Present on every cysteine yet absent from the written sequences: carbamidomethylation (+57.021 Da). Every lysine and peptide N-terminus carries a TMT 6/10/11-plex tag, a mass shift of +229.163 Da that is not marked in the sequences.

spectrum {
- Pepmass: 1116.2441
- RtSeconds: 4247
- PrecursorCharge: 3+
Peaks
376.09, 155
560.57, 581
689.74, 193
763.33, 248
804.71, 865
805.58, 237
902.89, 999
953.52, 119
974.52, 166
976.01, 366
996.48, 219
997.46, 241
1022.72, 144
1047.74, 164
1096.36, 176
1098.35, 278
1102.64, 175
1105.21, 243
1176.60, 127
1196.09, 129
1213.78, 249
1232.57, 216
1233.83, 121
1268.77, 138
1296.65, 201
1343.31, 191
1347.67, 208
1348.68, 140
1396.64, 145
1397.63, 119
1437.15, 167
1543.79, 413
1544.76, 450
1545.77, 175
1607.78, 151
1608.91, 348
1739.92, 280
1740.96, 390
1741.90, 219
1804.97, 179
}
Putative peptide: FFAGSQEPMATFPVPYDLPPELYGSK (90%)
Monoisotopic mass: 3345.7037 Da | Mass error: +2.0 ppm | Intensity explained: 56% | Backbone bonds with an ion: 9 of 25 | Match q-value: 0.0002 | Protein match: Tyrosyl-DNA phosphodiesterase 1 (TDP1, Q9NUW8) | Location: 559-584
Assigned peaks: 376.09 y1, 560.57 y8^2+, 804.71 y12^2+, 902.89 y14^2+, 976.01 y15^2+, 996.48 b7, 1022.72 y7, 1102.64 y8-NH3, 1176.60 y19^2+, 1232.57 y9, 1347.67 y10, 1348.68 y10 isotope, 1396.64 b11, 1397.63 b11 isotope, 1543.79 b12, 1544.76 b12 isotope, 1607.78 y12, 1739.92 b14

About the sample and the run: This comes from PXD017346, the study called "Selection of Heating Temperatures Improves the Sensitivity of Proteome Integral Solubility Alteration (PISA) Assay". Organism: Homo sapiens. Sample details: material: cell line lysate. Protein digestion was performed with trypsin. Instrument: Orbitrap Fusion; fragmentation: CID. Expect fragment mass errors of up to 0.5 m/z.